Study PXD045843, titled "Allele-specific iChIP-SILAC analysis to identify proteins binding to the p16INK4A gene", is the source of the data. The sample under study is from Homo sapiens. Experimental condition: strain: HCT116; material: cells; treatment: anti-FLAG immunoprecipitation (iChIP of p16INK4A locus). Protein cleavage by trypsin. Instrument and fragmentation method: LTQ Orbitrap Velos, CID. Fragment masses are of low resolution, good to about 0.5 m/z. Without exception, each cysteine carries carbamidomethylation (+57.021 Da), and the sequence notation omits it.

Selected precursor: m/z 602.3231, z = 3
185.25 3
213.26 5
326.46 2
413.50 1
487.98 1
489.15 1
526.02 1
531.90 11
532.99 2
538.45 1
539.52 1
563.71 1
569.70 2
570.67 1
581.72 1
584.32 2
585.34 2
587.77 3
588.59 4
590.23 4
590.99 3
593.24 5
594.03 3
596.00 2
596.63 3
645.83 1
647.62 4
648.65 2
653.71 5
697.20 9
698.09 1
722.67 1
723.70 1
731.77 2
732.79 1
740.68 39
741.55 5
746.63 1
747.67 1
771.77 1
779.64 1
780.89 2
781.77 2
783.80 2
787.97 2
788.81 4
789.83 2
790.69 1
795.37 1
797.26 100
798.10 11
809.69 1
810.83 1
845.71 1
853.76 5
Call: VLISSLQDCLHGIESK(+6.02) - confident, 99%
Modified residues: a heavy SILAC label on K16 | Elemental formula: C71[13C]6H131N21O26S | Theoretical neutral mass: 1803.9496 Da | Mass error: -1.2 ppm | Matched intensity: 61% | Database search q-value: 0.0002 | Taxon: Homo sapiens | Neutral mass: 1803.947 Da | Stretches of unproven order: S5-K16
Peak annotations:
185.25 3 unknown
213.26 5 b2
326.46 2 unknown
413.50 1 unknown
487.98 1 unknown
489.15 1 unknown
526.02 1 unknown
531.90 11 y14(3+)
532.99 2 unknown
538.45 1 unknown
539.52 1 unknown
563.71 1 unknown
569.70 2 unknown
570.67 1 unknown
581.72 1 unknown
584.32 2 unknown
585.34 2 unknown
587.77 3 unknown
588.59 4 unknown
590.23 4 unknown
590.99 3 unknown
593.24 5 unknown
594.03 3 unknown
596.00 2 unknown
596.63 3 unknown
645.83 1 unknown
647.62 4 unknown
648.65 2 unknown
653.71 5 unknown
697.20 9 y12(2+)
698.09 1 unknown
722.67 1 unknown
723.70 1 unknown
731.77 2 unknown
732.79 1 unknown
740.68 39 y13(2+)
741.55 5 unknown
746.63 1 unknown
747.67 1 unknown
771.77 1 unknown
779.64 1 unknown
780.89 2 unknown
781.77 2 unknown
783.80 2 unknown
787.97 2 y14-H2O(2+)
788.81 4 unknown
789.83 2 unknown
790.69 1 unknown
795.37 1 unknown
797.26 100 y14(2+)
798.10 11 unknown
809.69 1 unknown
810.83 1 unknown
845.71 1 unknown
853.76 5 y15(2+)